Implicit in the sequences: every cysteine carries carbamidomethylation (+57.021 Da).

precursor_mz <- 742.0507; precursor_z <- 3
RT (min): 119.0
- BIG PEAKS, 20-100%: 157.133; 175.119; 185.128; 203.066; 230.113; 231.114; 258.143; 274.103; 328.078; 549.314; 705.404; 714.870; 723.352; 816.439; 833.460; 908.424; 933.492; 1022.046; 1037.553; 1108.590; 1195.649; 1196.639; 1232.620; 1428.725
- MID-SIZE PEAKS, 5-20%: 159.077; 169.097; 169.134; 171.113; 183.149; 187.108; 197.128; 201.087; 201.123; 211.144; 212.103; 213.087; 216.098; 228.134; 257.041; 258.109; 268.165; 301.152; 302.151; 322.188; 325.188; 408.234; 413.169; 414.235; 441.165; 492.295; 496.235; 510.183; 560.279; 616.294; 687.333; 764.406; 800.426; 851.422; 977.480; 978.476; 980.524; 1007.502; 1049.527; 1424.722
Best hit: SDALTGAALTQSAGFQGVGGIFR
Match confidence: very strong
PTMs: none
Precursor error: +0.8 ppm
Backbone bonds with an ion: 14 of 22
Organism: Ruegeria pomeroyi
Observed mass: 2223.130 Da
Assigned peaks:
| m/z | ion |
|---|---|
| 157.133 | AL-28 internal |
| 159.077 | TG internal |
| 171.113 | GI internal |
| 175.119 | y1 |
| 185.128 | AL internal |
| 203.066 | b2 |
| 212.103 | TQ-18 internal |
| 216.098 | QS internal |
| 228.134 | GGI internal |
| 230.113 | TQ internal |
| 274.103 | b3 |
| 301.152 | TGAA internal |
| 322.188 | y2 |
| 414.235 | ALTQ internal |
| 492.295 | y4 |
| 549.314 | y5 |
| 616.294 | b7 |
| 687.333 | b8 |
| 705.404 | y7 |
| 816.439 | y8-17 |
| 833.460 | y8 |
| 980.524 | y9 |
| 1037.553 | y10 |
| 1108.590 | y11 |
| 1424.722 | y14 |

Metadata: The study covers Alteromonas macleodii and Ruegeria pomeroyi DSS-3. Sample details: strain: DSS-3; material: cells; medium: acetate. The proteins had been digested by trypsin. The instrument in this experiment was Orbitrap Fusion.